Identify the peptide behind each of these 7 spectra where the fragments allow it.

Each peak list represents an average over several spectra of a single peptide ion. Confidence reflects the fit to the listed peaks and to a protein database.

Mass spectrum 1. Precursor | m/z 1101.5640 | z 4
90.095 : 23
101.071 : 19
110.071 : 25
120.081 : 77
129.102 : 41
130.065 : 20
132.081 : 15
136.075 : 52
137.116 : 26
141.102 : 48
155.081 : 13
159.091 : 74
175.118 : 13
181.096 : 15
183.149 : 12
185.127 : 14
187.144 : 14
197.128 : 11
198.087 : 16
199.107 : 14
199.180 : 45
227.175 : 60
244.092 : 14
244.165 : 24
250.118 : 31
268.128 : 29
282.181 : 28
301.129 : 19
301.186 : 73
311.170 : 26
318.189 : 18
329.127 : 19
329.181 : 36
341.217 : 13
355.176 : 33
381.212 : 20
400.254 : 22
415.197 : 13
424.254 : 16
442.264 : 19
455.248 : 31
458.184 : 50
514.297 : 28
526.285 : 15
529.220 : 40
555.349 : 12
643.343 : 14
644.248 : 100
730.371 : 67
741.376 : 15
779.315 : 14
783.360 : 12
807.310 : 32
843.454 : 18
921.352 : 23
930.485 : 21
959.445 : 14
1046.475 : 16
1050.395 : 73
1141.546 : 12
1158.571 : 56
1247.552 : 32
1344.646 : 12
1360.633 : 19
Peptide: ILINTPASQGGIGDLYNFKLAPSLTLGC[+57.0215]GSWGGNSISENVGPK 0.90
Species: Escherichia coli
Annotation:
90.095 : 23 ?
101.071 : 19 immonium Q
110.071 : 25 ?
120.081 : 77 immonium F
129.102 : 41 y1-H2O
130.065 : 20 ?
132.081 : 15 ?
136.075 : 52 immonium Y
137.116 : 26 ?
141.102 : 48 ?
155.081 : 13 ?
159.091 : 74 immonium W
175.118 : 13 ?
181.096 : 15 ?
183.149 : 12 ?
185.127 : 14 ?
187.144 : 14 ?
197.128 : 11 ?
198.087 : 16 ?
199.107 : 14 ?
199.180 : 45 a2
227.175 : 60 b2
244.092 : 14 ?
244.165 : 24 y2
250.118 : 31 ?
268.128 : 29 ?
282.181 : 28 internal-LAP
301.129 : 19 internal-WGG
301.186 : 73 y3
311.170 : 26 internal-INT-H2O
318.189 : 18 ?
329.127 : 19 ?
329.181 : 36 internal-INT
341.217 : 13 internal-LIN
355.176 : 33 ?
381.212 : 20 ?
400.254 : 22 y4
415.197 : 13 ?
424.254 : 16 ?
442.264 : 19 internal-LINT
455.248 : 31 ?
458.184 : 50 ?
514.297 : 28 y5
526.285 : 15 ?
529.220 : 40 ?
555.349 : 12 b5
643.343 : 14 y6
644.248 : 100 ?
730.371 : 67 y7
741.376 : 15 ?
779.315 : 14 ?
783.360 : 12 ?
807.310 : 32 ?
843.454 : 18 y8
921.352 : 23 ?
930.485 : 21 y9
959.445 : 14 ?
1046.475 : 16 ?
1050.395 : 73 ?
1141.546 : 12 y12-NH3
1158.571 : 56 y12
1247.552 : 32 ?
1344.646 : 12 y13
1360.633 : 19 ?

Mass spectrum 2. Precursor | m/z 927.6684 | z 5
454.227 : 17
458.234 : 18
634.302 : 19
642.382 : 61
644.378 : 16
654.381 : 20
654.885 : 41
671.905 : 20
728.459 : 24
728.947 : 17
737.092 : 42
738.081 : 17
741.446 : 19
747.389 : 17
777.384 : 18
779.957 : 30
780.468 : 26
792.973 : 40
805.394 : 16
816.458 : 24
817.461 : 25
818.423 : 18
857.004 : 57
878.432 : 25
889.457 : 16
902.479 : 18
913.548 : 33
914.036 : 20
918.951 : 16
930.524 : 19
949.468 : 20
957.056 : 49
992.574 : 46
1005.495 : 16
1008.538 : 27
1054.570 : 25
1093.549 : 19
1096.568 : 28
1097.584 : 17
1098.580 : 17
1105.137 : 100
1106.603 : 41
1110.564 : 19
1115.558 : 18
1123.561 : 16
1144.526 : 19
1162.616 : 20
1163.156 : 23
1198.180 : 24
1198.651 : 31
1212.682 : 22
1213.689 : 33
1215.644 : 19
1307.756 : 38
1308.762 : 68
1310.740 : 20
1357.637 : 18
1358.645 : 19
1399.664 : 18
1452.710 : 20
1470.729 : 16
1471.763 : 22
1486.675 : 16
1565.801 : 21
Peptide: INFMQIAAGFGLETC[+57.0215]DLN[+0.9840]NEADPQASLQEIINRPGPALIHVR 0.45 or INFMQIAAGFGLETC[+57.0215]DLNN[+0.9840]EADPQASLQEIINRPGPALIHVR 0.40
The peaks do not settle the modification site.
Species: Escherichia coli
Annotation (top candidate):
454.227 : 17 ?
458.234 : 18 ?
634.302 : 19 b5
642.382 : 61 ?
644.378 : 16 ?
654.381 : 20 ?
654.885 : 41 ?
671.905 : 20 y12++
728.459 : 24 y13++
728.947 : 17 ?
737.092 : 42 y20+++
738.081 : 17 ?
741.446 : 19 ?
747.389 : 17 b6
777.384 : 18 ?
779.957 : 30 ?
780.468 : 26 ?
792.973 : 40 y14++
805.394 : 16 ?
816.458 : 24 ?
817.461 : 25 ?
818.423 : 18 b7
857.004 : 57 y15++
878.432 : 25 ?
889.457 : 16 b8
902.479 : 18 ?
913.548 : 33 y16++
914.036 : 20 y16++ isotope
918.951 : 16 ?
930.524 : 19 ?
949.468 : 20 ?
957.056 : 49 y17++
992.574 : 46 y18++
1005.495 : 16 ?
1008.538 : 27 ?
1054.570 : 25 ?
1093.549 : 19 b10
1096.568 : 28 ?
1097.584 : 17 ?
1098.580 : 17 ?
1105.137 : 100 y20++
1106.603 : 41 ?
1110.564 : 19 ?
1115.558 : 18 ?
1123.561 : 16 ?
1144.526 : 19 ?
1162.616 : 20 ?
1163.156 : 23 ?
1198.180 : 24 y22++
1198.651 : 31 ?
1212.682 : 22 y11-NH3
1213.689 : 33 y11-NH3 isotope
1215.644 : 19 ?
1307.756 : 38 ?
1308.762 : 68 ?
1310.740 : 20 ?
1357.637 : 18 ?
1358.645 : 19 ?
1399.664 : 18 ?
1452.710 : 20 ?
1470.729 : 16 ?
1471.763 : 22 ?
1486.675 : 16 ?
1565.801 : 21 ?

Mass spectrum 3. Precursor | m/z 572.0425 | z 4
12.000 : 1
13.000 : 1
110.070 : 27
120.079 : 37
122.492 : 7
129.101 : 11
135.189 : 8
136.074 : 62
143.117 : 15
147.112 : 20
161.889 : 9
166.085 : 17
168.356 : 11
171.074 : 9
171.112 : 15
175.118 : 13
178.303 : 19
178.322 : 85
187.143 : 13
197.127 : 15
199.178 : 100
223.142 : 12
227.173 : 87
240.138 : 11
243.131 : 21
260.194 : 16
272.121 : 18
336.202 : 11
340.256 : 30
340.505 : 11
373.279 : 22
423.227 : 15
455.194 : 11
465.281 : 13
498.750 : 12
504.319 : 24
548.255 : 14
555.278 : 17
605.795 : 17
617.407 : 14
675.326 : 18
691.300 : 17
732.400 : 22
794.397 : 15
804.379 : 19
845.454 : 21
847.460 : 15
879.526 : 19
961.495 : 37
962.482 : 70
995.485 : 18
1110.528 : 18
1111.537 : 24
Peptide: IITHPNFN[+0.9840]GNTLDN[+0.9840]DIMLIK 0.80 or IITHPN[+0.9840]FNGNTLDN[+0.9840]DIMLIK 0.10
The peaks do not settle the modification site.
Annotation (top candidate):
12.000 : 1 ?
13.000 : 1 ?
110.070 : 27 immonium H
120.079 : 37 immonium F
122.492 : 7 ?
129.101 : 11 y1-H2O
135.189 : 8 ?
136.074 : 62 ?
143.117 : 15 ?
147.112 : 20 y1
161.889 : 9 ?
166.085 : 17 ?
168.356 : 11 ?
171.074 : 9 ?
171.112 : 15 ?
175.118 : 13 ?
178.303 : 19 ?
178.322 : 85 ?
187.143 : 13 y3++
197.127 : 15 ?
199.178 : 100 a2
223.142 : 12 ?
227.173 : 87 b2
240.138 : 11 ?
243.131 : 21 ?
260.194 : 16 y2
272.121 : 18 ?
336.202 : 11 ?
340.256 : 30 ?
340.505 : 11 ?
373.279 : 22 y3
423.227 : 15 ?
455.194 : 11 ?
465.281 : 13 b4
498.750 : 12 ?
504.319 : 24 y4
548.255 : 14 ?
555.278 : 17 b10++
605.795 : 17 b11++
617.407 : 14 y5
675.326 : 18 ?
691.300 : 17 ?
732.400 : 22 ?
794.397 : 15 ?
804.379 : 19 ?
845.454 : 21 ?
847.460 : 15 y7
879.526 : 19 ?
961.495 : 37 ?
962.482 : 70 y8
995.485 : 18 b9
1110.528 : 18 ?
1111.537 : 24 ?

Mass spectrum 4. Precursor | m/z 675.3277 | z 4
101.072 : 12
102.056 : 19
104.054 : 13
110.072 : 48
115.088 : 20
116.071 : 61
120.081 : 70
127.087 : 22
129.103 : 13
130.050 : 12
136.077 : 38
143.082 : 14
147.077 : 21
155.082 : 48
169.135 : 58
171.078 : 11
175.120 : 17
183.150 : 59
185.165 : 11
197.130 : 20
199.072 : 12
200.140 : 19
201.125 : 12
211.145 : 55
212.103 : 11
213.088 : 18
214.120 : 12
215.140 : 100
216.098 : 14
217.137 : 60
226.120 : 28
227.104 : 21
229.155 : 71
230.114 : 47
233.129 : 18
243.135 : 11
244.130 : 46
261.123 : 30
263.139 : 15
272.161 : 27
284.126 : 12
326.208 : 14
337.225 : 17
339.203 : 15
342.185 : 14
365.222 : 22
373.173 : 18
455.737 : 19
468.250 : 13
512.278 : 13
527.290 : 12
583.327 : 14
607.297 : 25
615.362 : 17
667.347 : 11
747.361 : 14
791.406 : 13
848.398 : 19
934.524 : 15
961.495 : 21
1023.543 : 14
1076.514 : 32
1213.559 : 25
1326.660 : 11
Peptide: IMN[+0.9840]TN[+0.9840]GAGDGALAALLHDITANSYHR 0.90
Species: Escherichia coli
Annotation:
101.072 : 12 ?
102.056 : 19 ?
104.054 : 13 immonium M
110.072 : 48 immonium H
115.088 : 20 ?
116.071 : 61 ?
120.081 : 70 ?
127.087 : 22 ?
129.103 : 13 ?
130.050 : 12 ?
136.077 : 38 immonium Y
143.082 : 14 ?
147.077 : 21 ?
155.082 : 48 ?
169.135 : 58 ?
171.078 : 11 ?
175.120 : 17 y1
183.150 : 59 ?
185.165 : 11 ?
197.130 : 20 ?
199.072 : 12 ?
200.140 : 19 ?
201.125 : 12 ?
211.145 : 55 ?
212.103 : 11 ?
213.088 : 18 ?
214.120 : 12 ?
215.140 : 100 ?
216.098 : 14 ?
217.137 : 60 a2
226.120 : 28 ?
227.104 : 21 ?
229.155 : 71 ?
230.114 : 47 ?
233.129 : 18 ?
243.135 : 11 ?
244.130 : 46 ?
261.123 : 30 ?
263.139 : 15 ?
272.161 : 27 ?
284.126 : 12 ?
326.208 : 14 ?
337.225 : 17 ?
339.203 : 15 ?
342.185 : 14 ?
365.222 : 22 ?
373.173 : 18 ?
455.737 : 19 ?
468.250 : 13 ?
512.278 : 13 ?
527.290 : 12 ?
583.327 : 14 ?
607.297 : 25 y10++
615.362 : 17 ?
667.347 : 11 ?
747.361 : 14 y6
791.406 : 13 y14++
848.398 : 19 y7
934.524 : 15 ?
961.495 : 21 y8
1023.543 : 14 ?
1076.514 : 32 y9
1213.559 : 25 y10
1326.660 : 11 y11

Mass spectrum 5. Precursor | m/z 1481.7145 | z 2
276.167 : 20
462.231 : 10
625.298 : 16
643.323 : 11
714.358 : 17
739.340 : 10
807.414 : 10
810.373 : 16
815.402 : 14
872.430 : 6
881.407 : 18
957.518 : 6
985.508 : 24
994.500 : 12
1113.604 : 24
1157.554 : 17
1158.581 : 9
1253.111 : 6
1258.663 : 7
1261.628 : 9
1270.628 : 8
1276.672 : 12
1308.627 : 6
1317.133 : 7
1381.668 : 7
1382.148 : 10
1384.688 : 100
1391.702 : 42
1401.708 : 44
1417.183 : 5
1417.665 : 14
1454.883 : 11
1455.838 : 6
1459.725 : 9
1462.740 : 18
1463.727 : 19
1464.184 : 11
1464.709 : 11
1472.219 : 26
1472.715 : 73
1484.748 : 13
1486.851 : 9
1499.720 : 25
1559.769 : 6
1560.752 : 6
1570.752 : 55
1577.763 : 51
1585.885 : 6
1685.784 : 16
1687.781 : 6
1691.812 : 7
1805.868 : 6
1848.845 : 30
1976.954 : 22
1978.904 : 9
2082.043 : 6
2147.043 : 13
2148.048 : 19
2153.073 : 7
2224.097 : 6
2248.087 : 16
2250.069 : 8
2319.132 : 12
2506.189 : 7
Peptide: KAEQWATGLKYDAN[+0.9840]N[+0.9840]IYLAANYGETR 0.95
Species: Escherichia coli
Annotation:
276.167 : 20 y2
462.231 : 10 y4
625.298 : 16 y5
643.323 : 11 b5
714.358 : 17 b6
739.340 : 10 y6
807.414 : 10 ?
810.373 : 16 y7
815.402 : 14 b7
872.430 : 6 b8
881.407 : 18 y8
957.518 : 6 a9
985.508 : 24 b9
994.500 : 12 y9
1113.604 : 24 b10
1157.554 : 17 y10
1158.581 : 9 ?
1253.111 : 6 ?
1258.663 : 7 b11-H2O
1261.628 : 9 ?
1270.628 : 8 y11
1276.672 : 12 b11
1308.627 : 6 y23-H2O++
1317.133 : 7 ?
1381.668 : 7 ?
1382.148 : 10 y24++
1384.688 : 100 ?
1391.702 : 42 b12
1401.708 : 44 ?
1417.183 : 5 ?
1417.665 : 14 y25++
1454.883 : 11 ?
1455.838 : 6 ?
1459.725 : 9 ?
1462.740 : 18 b13
1463.727 : 19 b13 isotope
1464.184 : 11 ?
1464.709 : 11 b13 2nd isotope
1472.219 : 26 ?
1472.715 : 73 precursor-H2O++
1484.748 : 13 ?
1486.851 : 9 ?
1499.720 : 25 ?
1559.769 : 6 b14-H2O
1560.752 : 6 b14-NH3
1570.752 : 55 ?
1577.763 : 51 b14
1585.885 : 6 ?
1685.784 : 16 ?
1687.781 : 6 ?
1691.812 : 7 ?
1805.868 : 6 b16
1848.845 : 30 ?
1976.954 : 22 ?
1978.904 : 9 ?
2082.043 : 6 b18
2147.043 : 13 ?
2148.048 : 19 y19
2153.073 : 7 b19
2224.097 : 6 b20
2248.087 : 16 ?
2250.069 : 8 ?
2319.132 : 12 ?
2506.189 : 7 y22

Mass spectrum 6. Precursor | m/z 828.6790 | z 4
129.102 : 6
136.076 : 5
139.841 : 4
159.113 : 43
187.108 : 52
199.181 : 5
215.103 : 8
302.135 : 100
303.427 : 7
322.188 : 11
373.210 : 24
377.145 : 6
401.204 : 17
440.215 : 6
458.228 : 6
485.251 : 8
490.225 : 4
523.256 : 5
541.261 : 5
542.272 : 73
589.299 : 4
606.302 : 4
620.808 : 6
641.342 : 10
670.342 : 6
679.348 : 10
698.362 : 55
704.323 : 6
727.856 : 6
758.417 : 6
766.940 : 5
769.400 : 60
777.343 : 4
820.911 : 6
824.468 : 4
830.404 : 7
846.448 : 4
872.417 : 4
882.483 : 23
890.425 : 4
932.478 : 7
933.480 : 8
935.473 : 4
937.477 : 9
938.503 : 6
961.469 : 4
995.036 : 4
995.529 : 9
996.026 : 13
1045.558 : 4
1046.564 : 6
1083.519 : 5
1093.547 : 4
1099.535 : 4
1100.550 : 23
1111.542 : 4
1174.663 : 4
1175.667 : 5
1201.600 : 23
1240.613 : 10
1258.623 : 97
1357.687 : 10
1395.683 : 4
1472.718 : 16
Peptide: IITHPNFN[+0.9840]GNTLDN[+0.9840]DIMLIKLSSPATLNSR 0.40 or IITHPNFN[+0.9840]GN[+0.9840]TLDNDIMLIKLSSPATLNSR 0.15 or IITHPNFN[+0.9840]GNTLDNDIMLIKLSSPATLN[+0.9840]SR 0.10 or IITHPN[+0.9840]FNGNTLDN[+0.9840]DIMLIKLSSPATLNSR 0.05
The peaks do not settle the modification site.
Annotation (top candidate):
129.102 : 6 ?
136.076 : 5 ?
139.841 : 4 ?
159.113 : 43 ?
187.108 : 52 ?
199.181 : 5 a2
215.103 : 8 ?
302.135 : 100 ?
303.427 : 7 ?
322.188 : 11 y6-H2O++
373.210 : 24 ?
377.145 : 6 ?
401.204 : 17 ?
440.215 : 6 ?
458.228 : 6 y9-NH3++
485.251 : 8 ?
490.225 : 4 ?
523.256 : 5 ?
541.261 : 5 ?
542.272 : 73 ?
589.299 : 4 ?
606.302 : 4 ?
620.808 : 6 ?
641.342 : 10 ?
670.342 : 6 ?
679.348 : 10 ?
698.362 : 55 ?
704.323 : 6 ?
727.856 : 6 ?
758.417 : 6 y7
766.940 : 5 ?
769.400 : 60 ?
777.343 : 4 b14++
820.911 : 6 ?
824.468 : 4 ?
830.404 : 7 y23+++
846.448 : 4 ?
872.417 : 4 ?
882.483 : 23 ?
890.425 : 4 ?
932.478 : 7 y9
933.480 : 8 y9 isotope
935.473 : 4 ?
937.477 : 9 y17++
938.503 : 6 b8
961.469 : 4 ?
995.036 : 4 y18++
995.529 : 9 b9
996.026 : 13 ?
1045.558 : 4 y10
1046.564 : 6 b29+++
1083.519 : 5 ?
1093.547 : 4 y20-NH3++
1099.535 : 4 ?
1100.550 : 23 ?
1111.542 : 4 ?
1174.663 : 4 ?
1175.667 : 5 ?
1201.600 : 23 ?
1240.613 : 10 ?
1258.623 : 97 ?
1357.687 : 10 ?
1395.683 : 4 ?
1472.718 : 16 ?

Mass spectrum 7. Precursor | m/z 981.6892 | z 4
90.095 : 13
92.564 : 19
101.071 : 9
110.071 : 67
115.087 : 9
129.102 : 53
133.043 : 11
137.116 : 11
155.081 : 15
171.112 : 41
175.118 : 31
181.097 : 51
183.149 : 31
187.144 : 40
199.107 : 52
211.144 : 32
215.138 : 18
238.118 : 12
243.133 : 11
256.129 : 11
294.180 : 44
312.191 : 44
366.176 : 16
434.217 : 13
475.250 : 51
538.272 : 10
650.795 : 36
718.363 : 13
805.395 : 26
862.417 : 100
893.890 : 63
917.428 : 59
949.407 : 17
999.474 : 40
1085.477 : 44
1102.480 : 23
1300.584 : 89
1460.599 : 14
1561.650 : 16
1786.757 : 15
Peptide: IPTLEEC[+57.0215]DVC[+57.0215]HGSGAKPGTQPQTC[+57.0215]PTCHGSGQVQMR 0.90
Species: Escherichia coli
Annotation:
90.095 : 13 ?
92.564 : 19 ?
101.071 : 9 immonium Q
110.071 : 67 immonium H
115.087 : 9 ?
129.102 : 53 ?
133.043 : 11 immonium C(cam)
137.116 : 11 ?
155.081 : 15 internal-PG
171.112 : 41 internal-PT-CO
175.118 : 31 y1
181.097 : 51 internal-PT-H2O
183.149 : 31 a2
187.144 : 40 internal-TL-CO
199.107 : 52 internal-PT
211.144 : 32 b2
215.138 : 18 internal-TL
238.118 : 12 internal-PGT-H2O
243.133 : 11 internal-LE
256.129 : 11 internal-PGT
294.180 : 44 b3-H2O
312.191 : 44 b3
366.176 : 16 ?
434.217 : 13 y3
475.250 : 51 ?
538.272 : 10 ?
650.795 : 36 y12++
718.363 : 13 y6
805.395 : 26 y7
862.417 : 100 y8
893.890 : 63 y16++
917.428 : 59 ?
949.407 : 17 y17-NH3++
999.474 : 40 y9
1085.477 : 44 y20++
1102.480 : 23 y10
1300.584 : 89 y12
1460.599 : 14 ?
1561.650 : 16 y14
1786.757 : 15 y16

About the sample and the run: Taxonomy: Escherichia coli. Precursors were fragmented using HCD.